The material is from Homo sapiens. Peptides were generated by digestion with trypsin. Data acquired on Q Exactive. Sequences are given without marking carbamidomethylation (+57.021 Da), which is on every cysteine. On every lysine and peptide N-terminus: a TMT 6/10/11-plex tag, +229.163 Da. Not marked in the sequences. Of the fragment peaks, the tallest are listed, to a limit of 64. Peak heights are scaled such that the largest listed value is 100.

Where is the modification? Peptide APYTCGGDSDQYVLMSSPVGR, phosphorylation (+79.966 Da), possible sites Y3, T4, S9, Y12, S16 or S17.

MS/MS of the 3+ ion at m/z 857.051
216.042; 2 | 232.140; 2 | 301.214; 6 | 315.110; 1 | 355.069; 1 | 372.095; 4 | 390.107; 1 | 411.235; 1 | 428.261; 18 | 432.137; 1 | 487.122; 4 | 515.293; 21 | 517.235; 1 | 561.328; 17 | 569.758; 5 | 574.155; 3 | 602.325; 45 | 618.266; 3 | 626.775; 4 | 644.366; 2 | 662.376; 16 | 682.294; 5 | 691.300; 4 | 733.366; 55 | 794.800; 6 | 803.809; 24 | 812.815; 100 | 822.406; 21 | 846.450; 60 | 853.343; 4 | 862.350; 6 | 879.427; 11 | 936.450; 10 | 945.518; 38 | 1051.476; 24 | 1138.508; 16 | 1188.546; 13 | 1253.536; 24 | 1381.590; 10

b9 at 1138.508, y10 at 1188.546 and b10 at 1253.536: consistent with Y12, not with S9. Modification at Y12 explains y6 at 602.325, y7 at 733.366 and y8 at 846.450; modification at S16 does not. Ion evidence (y6 at 602.325, y7 at 733.366 and y8 at 846.450) fits Y12, not S17. The answer is Y12, corresponding to APYTCGGDSDQY[Phospho]VLMSSPVGR.

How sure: 99%
Annotated peaks:
ion	m/z
y2 +GR	232.140
y4 +PV	428.261
y5 +S	515.293
y6 +S	602.325
y7 +M	733.366
y8 +L	846.450
y9 +V	945.518
y10 +Y[Phospho]	1188.546
b3 +APY	561.328
b4 +T	662.376
b5 +C	822.406
b6 +G	879.427
b7 +G	936.450
b8 +D	1051.476
b9 +S	1138.508
b10 +D	1253.536
b11 +Q	1381.590
y4-NH3	411.235
b4-H2O	644.366
internal-QY[Phospho]	372.095
internal-CGGD	390.107
internal-DQY[Phospho]	487.122
internal-SDQY[Phospho]	574.155
immonium Y(ph)	216.042